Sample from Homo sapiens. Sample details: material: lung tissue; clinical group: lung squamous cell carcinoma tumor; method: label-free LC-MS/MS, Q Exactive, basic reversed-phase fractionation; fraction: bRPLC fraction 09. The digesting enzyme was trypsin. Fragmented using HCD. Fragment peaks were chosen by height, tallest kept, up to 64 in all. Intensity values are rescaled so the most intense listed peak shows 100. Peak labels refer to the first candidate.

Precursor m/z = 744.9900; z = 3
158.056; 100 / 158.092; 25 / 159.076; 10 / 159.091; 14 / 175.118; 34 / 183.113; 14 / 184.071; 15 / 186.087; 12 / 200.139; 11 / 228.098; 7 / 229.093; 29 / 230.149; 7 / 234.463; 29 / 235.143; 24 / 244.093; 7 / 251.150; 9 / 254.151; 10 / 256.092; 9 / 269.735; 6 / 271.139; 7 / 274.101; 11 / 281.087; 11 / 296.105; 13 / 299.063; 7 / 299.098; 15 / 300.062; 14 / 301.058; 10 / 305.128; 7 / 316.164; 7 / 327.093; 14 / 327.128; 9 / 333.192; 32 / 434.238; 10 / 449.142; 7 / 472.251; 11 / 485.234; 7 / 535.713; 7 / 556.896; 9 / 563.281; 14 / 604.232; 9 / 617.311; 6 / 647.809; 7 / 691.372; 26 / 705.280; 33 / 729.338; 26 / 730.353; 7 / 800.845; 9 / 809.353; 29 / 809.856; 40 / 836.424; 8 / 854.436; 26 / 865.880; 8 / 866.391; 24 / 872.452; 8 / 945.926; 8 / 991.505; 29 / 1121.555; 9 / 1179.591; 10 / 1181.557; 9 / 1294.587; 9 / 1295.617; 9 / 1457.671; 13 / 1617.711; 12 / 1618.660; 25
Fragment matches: b1 (158.056), y12^2+i (809.856), y2 (333.192), y12^2 (809.353), y7 (991.505), b2 (229.093), y5 (691.372), y11^2 (729.338), y6 (854.436), b3-NH3 (327.093), immonium W (159.091), y4 (563.281), y11 (1457.671), y12 (1617.711), internal-DGT (274.101), y9 (1179.591), internal-GT (159.076), y3 (434.238), internal-DGT-H2O (256.092), y12-NH3^2 (800.845), y10 (1294.587), y13^2 (865.880), y6-H2O (836.424), y2-NH3 (316.164), y10^2 (647.809), internal-ADG (244.093)
Candidate sequences:
1. [Carbamyl]-NADGTIC[Carbamidomethyl]YDSTHYKETWK via the M+1 peak [0.85]
Modifications: carbamylation on the N-terminus and carbamidomethylation on C7; Formula: C96H138N26O34S; Monoisotopic mass: 2230.9589 Da; Share of listed intensity explained: 51%; Cleavages seen: 13 of 17; Protein match: Aldo-keto reductase family 1 member A1 (AKR1A1, P14550); Residues: 128-145; Measured neutral mass: 2231.948 Da (M+1 peak); Residues whose order the peaks leave open: D3-T5, S10-T11, W17-K18